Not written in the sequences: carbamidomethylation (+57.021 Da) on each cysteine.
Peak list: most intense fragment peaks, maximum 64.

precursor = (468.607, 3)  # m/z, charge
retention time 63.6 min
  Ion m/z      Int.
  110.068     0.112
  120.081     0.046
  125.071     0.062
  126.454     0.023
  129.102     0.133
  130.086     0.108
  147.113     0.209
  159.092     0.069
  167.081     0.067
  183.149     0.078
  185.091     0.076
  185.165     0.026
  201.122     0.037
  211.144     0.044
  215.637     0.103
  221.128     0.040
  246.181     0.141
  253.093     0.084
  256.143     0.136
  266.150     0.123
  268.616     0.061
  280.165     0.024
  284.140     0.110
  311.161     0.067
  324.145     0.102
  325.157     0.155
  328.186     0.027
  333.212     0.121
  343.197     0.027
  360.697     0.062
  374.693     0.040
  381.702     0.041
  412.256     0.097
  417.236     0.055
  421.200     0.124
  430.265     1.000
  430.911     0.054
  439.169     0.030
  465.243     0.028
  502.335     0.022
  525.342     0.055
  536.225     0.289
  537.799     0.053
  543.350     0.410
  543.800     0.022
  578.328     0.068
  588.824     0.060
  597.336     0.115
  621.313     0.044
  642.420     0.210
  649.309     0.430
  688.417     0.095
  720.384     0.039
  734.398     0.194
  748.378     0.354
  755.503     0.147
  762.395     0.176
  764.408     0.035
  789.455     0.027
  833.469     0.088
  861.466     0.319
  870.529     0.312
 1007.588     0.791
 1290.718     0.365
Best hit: LPWHDLVLPSVK, 99%
Mods: none | Formula: C68H106N16O16 | Theoretical neutral mass: 1402.7973 Da | Bonds covered: 11 of 11 | Species: Sordaria macrospora
Assignments:
147.113,y1
246.181,y2
333.212,y3
430.265,y4
215.637,y4++
543.350,y5
642.420,y6
755.503,y7
870.529,y8
1007.588,y9
597.336,y10++
1290.718,y11
430.911,y11+++
211.144,b2
649.309,b5
325.157,b5++
762.395,b6
381.702,b6++
861.466,b7
129.102,y1-H2O
130.086,y1-NH3
412.256,y4-H2O
525.342,y5-H2O
588.824,y10-NH3++
183.149,a2
621.313,a5
734.398,a6
833.469,a7
167.081,int PS-H2O
185.091,int PS
253.093,int HD
256.143,int PW-CO
284.140,int PW
324.145,int WH
328.186,int DLV
421.200,int PWH
439.169,int WHD
465.243,int HDLV
536.225,int PWHD
748.378,int PWHDLV
159.092,immonium W

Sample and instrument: Species sampled: Sordaria macrospora. Sample details: strain: R19027 (wild type); genotype: wild type; genome: PRJNA391581; material: mycelium; time: 7 days; medium: BMM liquid medium; method: trypsin digestion, pH 8. Cleaved with trypsin.